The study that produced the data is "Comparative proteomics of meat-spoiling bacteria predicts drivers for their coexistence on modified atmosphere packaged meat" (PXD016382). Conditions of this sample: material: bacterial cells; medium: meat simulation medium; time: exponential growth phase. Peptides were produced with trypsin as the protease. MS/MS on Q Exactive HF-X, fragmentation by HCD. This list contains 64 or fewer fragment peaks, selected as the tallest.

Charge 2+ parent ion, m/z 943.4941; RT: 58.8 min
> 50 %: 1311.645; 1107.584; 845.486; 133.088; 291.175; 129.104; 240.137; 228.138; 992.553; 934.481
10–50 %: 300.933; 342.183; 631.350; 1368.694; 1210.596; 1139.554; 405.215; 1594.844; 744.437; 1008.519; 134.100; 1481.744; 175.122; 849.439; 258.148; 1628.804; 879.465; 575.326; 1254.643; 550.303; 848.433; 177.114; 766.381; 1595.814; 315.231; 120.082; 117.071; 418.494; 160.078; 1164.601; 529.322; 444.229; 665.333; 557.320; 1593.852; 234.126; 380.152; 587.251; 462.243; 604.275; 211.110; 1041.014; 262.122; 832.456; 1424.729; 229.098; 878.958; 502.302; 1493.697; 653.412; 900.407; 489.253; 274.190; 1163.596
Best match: EKFGITAMEITDEVFR (fairly confident)
Error: +23.6 ppm
Intensity explained: 37%
Bonds covered: 13 of 15
Protein: Ornithine carbamoyltransferase (argF, A0AAW8R9Z6)
Residues: 290-305
Species: Carnobacterium divergens
Neutral mass: 1884.974 Da
Order not fixed by the main ion series: E13-F15
Explained peaks: 120.082 [imm(F)]; 175.122 [y1]; 240.137 [b2-H2O]; 258.148 [b2]; 405.215 [b3]; 444.229 [b4-H2O]; 462.243 [b4]; 550.303 [y4]; 557.320 [b5-H2O]; 575.326 [b5]; 665.333 [y5]; 766.381 [y6]; 878.958 [y15²⁺]; 879.465 [y7]; 934.481 [precursor-H2O²⁺]; 1008.519 [y8]; 1139.554 [y9]; 1210.596 [y10]; 1311.645 [y11]; 1424.729 [y12]; 1481.744 [y13]; 1628.804 [y14]